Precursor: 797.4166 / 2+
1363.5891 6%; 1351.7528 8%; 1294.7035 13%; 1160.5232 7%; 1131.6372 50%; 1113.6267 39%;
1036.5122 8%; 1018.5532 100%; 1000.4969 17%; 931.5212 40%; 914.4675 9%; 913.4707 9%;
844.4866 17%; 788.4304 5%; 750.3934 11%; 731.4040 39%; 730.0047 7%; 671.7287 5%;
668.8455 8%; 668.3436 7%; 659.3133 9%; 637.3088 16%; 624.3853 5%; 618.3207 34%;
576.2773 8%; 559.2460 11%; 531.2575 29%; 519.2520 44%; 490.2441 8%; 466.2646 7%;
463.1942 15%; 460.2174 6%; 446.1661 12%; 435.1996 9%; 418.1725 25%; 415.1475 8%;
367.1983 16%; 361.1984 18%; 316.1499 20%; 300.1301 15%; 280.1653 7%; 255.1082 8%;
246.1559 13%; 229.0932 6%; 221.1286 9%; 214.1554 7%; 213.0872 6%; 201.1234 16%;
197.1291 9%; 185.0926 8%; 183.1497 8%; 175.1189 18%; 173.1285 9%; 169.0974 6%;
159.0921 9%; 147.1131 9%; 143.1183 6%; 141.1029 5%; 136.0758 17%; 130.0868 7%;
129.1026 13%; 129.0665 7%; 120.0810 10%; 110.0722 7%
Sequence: AGGNYLSSLLVGSEAR
How sure: near certain
Chemical formula: C68H112N20O24
Theoretical neutral mass: 1592.8158 Da
Mass error: +1.8 ppm
Cleavages seen: 11 of 15
Observed mass: 1592.819 Da
Fragment annotation: y1 (175.1189), y2 (246.1559), y5 (519.2520), y6 (618.3207), y7 (731.4040), y8 (844.4866), y9 (931.5212), y9++ (466.2646), y10 (1018.5532), y11 (1131.6372), y12 (1294.7035), b2 (129.0665), b4 (300.1301), b5 (463.1942), b6 (576.2773), y11-H2O (1113.6267), b5-NH3 (446.1661), b6-NH3 (559.2460), a5 (435.1996), int LS-CO (173.1285), int LS (201.1234), int GGN (229.0932), imm Y (136.0758)

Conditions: Proteolysis was carried out with trypsin. Tandem mass spectra were obtained on Q Exactive HF by means of HCD fragmentation.